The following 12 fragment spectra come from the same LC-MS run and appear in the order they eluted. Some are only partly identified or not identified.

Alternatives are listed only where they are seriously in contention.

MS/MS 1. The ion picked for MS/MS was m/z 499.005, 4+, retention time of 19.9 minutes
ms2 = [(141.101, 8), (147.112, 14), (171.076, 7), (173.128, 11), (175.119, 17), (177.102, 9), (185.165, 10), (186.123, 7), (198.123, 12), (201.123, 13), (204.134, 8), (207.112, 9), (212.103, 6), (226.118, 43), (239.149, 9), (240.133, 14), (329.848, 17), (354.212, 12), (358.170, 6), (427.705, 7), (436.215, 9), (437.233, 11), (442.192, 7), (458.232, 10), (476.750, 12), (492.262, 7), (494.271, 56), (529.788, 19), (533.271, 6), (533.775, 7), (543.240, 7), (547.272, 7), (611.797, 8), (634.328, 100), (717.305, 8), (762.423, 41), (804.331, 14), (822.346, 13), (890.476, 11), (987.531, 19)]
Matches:
#1 KDESTSSSLAPQKPTNFR	40%
Labelled peaks: 634.33 (y5) | 494.27 (y8^2+) | 226.12 (b2-18) | 762.42 (y6) | 529.79 (y9^2+) | 987.53 (y8) | 175.12 (y1) | 329.85 (y8^3+) | 804.33 (b8-18) | 822.35 (b8) | 201.12 (internal-SL) | 354.21 (internal-PQK) | 173.13 (internal-SL-28) | 890.48 (y7) | 437.23 (y7-17^2+) | 717.31 (b7-18) | 543.24 (b5-18) | 442.19 (b4-18)

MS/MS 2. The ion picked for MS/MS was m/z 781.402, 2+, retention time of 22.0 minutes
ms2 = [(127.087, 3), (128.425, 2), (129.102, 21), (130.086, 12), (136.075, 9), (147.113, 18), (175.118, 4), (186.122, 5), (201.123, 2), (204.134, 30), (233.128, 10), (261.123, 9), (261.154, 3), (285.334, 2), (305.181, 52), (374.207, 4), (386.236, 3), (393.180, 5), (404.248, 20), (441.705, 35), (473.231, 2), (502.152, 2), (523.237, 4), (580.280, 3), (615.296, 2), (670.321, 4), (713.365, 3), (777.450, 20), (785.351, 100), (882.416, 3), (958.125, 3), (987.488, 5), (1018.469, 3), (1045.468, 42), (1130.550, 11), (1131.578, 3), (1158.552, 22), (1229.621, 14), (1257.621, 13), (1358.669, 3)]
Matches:
#1 (cam)-RPSSNADPYIVTGK	40%
Labelled peaks: 785.35 (b7) | 305.18 (y3) | 1045.47 (b9) | 441.71 (b8^2+) | 204.13 (y2) | 1158.55 (b10) | 129.10 (y1-18) | 777.45 (y7) | 404.25 (y4) | 147.11 (y1) | 1229.62 (a11) | 1257.62 (b11) | 130.09 (y1-17) | 1130.55 (a10) | 233.13 (internal-PY-28) | 136.08 (immonium Y) | 261.12 (internal-PY) | 186.12 (y2-18) | 393.18 (b7^2+) | 374.21 (internal-PYI) | 523.24 (b9^2+) | 670.32 (b6) | 386.24 (y4-18) | 1358.67 (b12) | 201.12 (internal-VT)

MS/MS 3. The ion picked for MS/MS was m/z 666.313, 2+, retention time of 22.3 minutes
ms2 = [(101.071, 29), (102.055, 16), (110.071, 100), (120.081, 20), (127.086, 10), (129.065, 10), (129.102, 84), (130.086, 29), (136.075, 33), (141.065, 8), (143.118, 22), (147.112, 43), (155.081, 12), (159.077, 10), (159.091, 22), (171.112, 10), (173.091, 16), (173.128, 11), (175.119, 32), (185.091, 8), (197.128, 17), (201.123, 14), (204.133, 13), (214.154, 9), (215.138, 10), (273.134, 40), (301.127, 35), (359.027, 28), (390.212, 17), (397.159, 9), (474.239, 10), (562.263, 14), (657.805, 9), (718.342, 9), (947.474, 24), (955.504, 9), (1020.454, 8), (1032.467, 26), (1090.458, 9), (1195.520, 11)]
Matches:
#1 QLGAD(cam)NVSDEAR	15%
#2 QLGADNVSDE(cam)AR	10%
#3 QLGADNVSD(cam)EAR	10%
Labelled peaks (first sequence): 175.12 (y1) | 101.07 (a1) | 102.06 (immonium E) | 1090.46 (y10) | 214.15 (a2) | 657.81 (parent-17^2+)

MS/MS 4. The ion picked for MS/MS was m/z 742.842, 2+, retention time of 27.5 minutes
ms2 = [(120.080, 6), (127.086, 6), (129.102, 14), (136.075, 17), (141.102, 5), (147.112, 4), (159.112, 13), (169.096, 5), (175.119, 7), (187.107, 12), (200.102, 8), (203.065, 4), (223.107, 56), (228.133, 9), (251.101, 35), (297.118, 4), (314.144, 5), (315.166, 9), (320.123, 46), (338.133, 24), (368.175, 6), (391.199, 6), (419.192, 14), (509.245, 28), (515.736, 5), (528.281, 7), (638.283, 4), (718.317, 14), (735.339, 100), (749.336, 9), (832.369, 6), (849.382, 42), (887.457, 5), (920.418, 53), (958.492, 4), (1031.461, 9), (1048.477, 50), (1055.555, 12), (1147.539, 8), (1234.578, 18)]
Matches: unknown

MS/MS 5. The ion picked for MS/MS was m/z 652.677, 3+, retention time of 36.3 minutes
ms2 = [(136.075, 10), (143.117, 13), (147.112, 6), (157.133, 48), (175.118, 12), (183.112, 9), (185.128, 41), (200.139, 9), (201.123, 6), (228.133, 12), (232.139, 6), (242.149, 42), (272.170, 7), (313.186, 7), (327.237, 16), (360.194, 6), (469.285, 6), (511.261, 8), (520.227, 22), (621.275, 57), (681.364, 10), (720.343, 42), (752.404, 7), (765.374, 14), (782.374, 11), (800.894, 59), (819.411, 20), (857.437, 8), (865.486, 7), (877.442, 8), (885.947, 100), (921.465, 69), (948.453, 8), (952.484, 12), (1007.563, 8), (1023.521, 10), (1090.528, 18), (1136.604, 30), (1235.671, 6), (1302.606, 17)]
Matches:
#1 IAGIAARPDAAEVVTC(cam)QGR at M+1	99%
Intensity explained: 82%
Labelled peaks: 885.95 (y17^2+) | 921.47 (y18^2+) | 800.89 (y15^2+) | 621.28 (y5) | 157.13 (a2) | 720.34 (y6) | 242.15 (b3) | 185.13 (b2) | 1136.60 (b12) | 520.23 (y4) | 819.41 (y7) | 1090.53 (y10) | 1302.61 (y12) | 765.37 (y14^2+) | 175.12 (y1) | 183.11 (internal-VT-18) | 948.45 (y8) | 1007.56 (b11) | 857.44 (y16^2+) | 313.19 (internal-AGIA) | 865.49 (b9) | 1235.67 (b13) | 360.19 (y3) | 201.12 (internal-VT) | 232.14 (y2)

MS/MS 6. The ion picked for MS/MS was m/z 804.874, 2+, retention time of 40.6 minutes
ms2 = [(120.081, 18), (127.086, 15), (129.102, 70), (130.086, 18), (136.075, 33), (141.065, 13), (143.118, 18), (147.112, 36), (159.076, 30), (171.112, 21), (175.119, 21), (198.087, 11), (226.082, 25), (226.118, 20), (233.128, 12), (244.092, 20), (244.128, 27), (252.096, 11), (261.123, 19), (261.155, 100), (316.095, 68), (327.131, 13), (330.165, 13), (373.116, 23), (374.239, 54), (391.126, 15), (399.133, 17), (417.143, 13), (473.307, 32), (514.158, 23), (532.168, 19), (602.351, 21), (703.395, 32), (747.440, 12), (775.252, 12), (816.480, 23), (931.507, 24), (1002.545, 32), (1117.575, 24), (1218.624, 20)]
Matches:
#1 E(cam)GM(ox)TDADLTEVINK	40%
#2 (cam)-EGM(ox)TDADLTEVINK	30%
Labelled peaks (first sequence): 261.16 (y2) | 129.10 (y1-18) | 374.24 (y3) | 147.11 (y1) | 1002.55 (y9) | 703.40 (y6) | 473.31 (y4) | 159.08 (a1) | 244.13 (y2-17) | 226.08 (b2-18) | 1117.58 (y10) | 931.51 (y8) | 816.48 (y7) | 373.12 (b3-18) | 602.35 (y5) | 1218.62 (y11) | 244.09 (b2) | 130.09 (y1-17) | 391.13 (b3) | 330.17 (internal-DLT) | 327.13 (b3-64) | 775.25 (b7-18)

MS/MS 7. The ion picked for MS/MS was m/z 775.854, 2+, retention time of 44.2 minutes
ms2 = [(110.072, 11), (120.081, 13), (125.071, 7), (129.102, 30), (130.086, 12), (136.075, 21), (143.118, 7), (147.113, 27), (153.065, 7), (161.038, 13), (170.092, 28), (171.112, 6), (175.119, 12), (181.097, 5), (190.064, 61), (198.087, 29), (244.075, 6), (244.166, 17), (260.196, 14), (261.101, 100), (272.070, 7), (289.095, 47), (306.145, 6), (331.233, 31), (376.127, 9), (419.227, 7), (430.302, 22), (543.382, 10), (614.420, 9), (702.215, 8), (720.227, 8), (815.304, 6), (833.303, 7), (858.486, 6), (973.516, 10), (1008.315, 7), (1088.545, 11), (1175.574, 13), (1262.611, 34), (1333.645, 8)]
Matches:
#1 (cam)-C(cam)ASSDDDEALVALK	70%
Labelled peaks: 261.10 (a2) | 190.06 (a1) | 289.10 (b2) | 1262.61 (y12) | 331.23 (y3) | 129.10 (y1-18) | 147.11 (y1) | 430.30 (y4) | 260.20 (y2) | 1175.57 (y11) | 130.09 (y1-17) | 1088.55 (y10) | 973.52 (y9) | 543.38 (y5) | 614.42 (y6) | 376.13 (b3) | 1333.65 (y13) | 1008.32 (b9) | 143.12 (internal-VA-28) | 858.49 (y8) | 171.11 (internal-VA)

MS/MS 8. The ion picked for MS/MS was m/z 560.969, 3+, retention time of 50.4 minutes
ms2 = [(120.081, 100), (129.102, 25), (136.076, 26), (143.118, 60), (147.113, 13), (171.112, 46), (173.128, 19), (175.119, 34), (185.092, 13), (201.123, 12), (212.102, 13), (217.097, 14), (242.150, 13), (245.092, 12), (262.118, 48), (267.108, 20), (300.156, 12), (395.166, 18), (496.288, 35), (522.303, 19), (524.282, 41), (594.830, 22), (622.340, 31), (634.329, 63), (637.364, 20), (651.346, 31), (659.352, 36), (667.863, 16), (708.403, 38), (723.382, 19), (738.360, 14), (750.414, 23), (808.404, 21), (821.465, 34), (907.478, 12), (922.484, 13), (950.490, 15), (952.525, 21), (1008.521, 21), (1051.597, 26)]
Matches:
#1 FNLPSLTVADGPHGVR at M+1	90%
Intensity explained: 26%
Labelled peaks: 120.08 (immonium F) | 262.12 (b2) | 175.12 (y1) | 622.34 (y6) | 1008.52 (y10) | 808.40 (y8) | 245.09 (b2-17) | 907.48 (y9)

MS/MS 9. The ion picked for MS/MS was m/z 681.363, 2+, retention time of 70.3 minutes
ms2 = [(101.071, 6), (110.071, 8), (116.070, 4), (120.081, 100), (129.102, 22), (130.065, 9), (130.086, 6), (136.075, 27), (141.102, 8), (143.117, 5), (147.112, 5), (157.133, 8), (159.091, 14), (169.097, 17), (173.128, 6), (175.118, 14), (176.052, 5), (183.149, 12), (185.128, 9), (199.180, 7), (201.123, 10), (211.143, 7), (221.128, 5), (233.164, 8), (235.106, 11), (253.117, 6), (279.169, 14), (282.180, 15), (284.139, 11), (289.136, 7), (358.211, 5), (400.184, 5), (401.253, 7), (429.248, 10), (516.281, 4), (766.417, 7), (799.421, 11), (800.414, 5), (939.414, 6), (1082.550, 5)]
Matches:
#1 KIIEEDAPWFL at M+1	50%
Labelled peaks: 120.08 (immonium F) | 159.09 (immonium W) | 279.17 (y2) | 799.42 (b7) | 1082.55 (b9)

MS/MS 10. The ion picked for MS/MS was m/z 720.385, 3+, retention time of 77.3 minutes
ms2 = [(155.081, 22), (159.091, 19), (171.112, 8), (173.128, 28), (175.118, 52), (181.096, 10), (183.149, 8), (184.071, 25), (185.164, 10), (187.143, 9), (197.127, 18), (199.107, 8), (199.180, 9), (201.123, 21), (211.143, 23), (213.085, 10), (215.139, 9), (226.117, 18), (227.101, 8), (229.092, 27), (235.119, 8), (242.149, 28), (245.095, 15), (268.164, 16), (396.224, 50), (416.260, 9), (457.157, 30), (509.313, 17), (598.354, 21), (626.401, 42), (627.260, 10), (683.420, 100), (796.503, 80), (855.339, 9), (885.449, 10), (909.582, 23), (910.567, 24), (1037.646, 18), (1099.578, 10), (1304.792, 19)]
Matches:
#1 (cam)-GNPDEDVAPGLQILGPILQR	35%
Labelled peaks: 683.42 (y6) | 796.50 (y7) | 175.12 (y1) | 396.22 (internal-PGLQ) | 626.40 (y5) | 457.16 (internal-PDED) | 242.15 (internal-LQ) | 229.09 (b2) | 909.58 (y8) | 211.14 (internal-PI) | 155.08 (internal-PG) | 1304.79 (y12) | 1037.65 (y9) | 226.12 (internal-APG) | 268.16 (internal-VAP) | 627.26 (internal-PDEDVA) | 213.09 (internal-PD) | 855.34 (b8) | 416.26 (y3) | 183.15 (internal-PI-28) | 171.11 (internal-VA)

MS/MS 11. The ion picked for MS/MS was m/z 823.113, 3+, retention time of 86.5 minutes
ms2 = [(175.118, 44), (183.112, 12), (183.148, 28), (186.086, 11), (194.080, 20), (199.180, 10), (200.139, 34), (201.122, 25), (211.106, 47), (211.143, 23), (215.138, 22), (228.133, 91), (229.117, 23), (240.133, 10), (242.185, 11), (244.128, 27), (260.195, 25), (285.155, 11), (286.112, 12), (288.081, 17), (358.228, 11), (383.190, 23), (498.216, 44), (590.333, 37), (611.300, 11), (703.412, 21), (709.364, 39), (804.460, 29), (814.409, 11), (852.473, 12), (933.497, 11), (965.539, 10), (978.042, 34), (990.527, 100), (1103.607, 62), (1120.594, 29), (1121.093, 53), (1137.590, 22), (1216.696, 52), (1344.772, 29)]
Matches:
#1 VQGNNPLD(cam)DLKLLGETIGC(cam)LIK	35%
#2 VQGNNPLDD(cam)LKLLGETIGC(cam)LIK	35%
Labelled peaks (first sequence): 990.53 (y9) | 228.13 (b2) | 1103.61 (y10) | 1121.09 (y20^2+ iso1) | 1216.70 (y11) | 211.11 (b2-17) | 498.22 (internal-PLD(cam)D) | 590.33 (y5) | 978.04 (y17^2+) | 200.14 (a2) | 804.46 (y7) | 1120.59 (y20^2+) | 1344.77 (y12) | 183.15 (internal-PL-28) | 201.12 (internal-DL-28) | 260.20 (y2) | 229.12 (internal-DL) | 383.19 (internal-PLD(cam)) | 211.14 (internal-PL) | 215.14 (internal-TI) | 703.41 (y6) | 288.08 (internal-D(cam)D) | 286.11 (internal-GNN) | 611.30 (internal-PLD(cam)DL) | 933.50 (y8) | 242.19 (y2-18) | 285.16 (b3) | 186.09 (internal-QG)

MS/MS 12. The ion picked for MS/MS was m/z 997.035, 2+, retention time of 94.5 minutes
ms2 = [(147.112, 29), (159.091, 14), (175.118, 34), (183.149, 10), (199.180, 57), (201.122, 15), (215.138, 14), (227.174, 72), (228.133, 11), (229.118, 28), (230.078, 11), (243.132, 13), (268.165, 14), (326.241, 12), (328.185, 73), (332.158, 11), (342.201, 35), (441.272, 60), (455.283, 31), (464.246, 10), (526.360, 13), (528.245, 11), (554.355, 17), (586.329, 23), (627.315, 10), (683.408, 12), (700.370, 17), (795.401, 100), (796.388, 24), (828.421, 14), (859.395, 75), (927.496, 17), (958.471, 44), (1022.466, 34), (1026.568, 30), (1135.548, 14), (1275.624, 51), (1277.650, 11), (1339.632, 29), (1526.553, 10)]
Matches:
#1 LLVDLVGFLYPAYM(ox)SFK at M+1	99%
Intensity explained: 56%
Labelled peaks: 795.40 (y7-64) | 859.40 (y7) | 328.19 (internal-LVD) | 227.17 (b2) | 441.27 (b4) | 199.18 (a2) | 1022.47 (y8) | 147.11 (y1) | 1339.63 (y11) | 554.36 (b5) | 1135.55 (y9) | 526.36 (a5) | 326.24 (b3) | 528.25 (y4) | 332.16 (internal-YPA) | 464.25 (y4-64) | 627.32 (y5-64)

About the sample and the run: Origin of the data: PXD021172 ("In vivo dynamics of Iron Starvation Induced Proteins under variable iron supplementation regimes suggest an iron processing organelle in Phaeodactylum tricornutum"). Source species: Phaeodactylum tricornutum. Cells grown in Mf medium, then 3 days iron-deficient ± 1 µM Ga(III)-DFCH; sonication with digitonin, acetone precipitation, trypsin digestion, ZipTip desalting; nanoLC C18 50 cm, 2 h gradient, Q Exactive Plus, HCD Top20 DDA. Sample conditions: material: cells. Digestion protease: trypsin. Acquisition was done on Q Exactive Plus.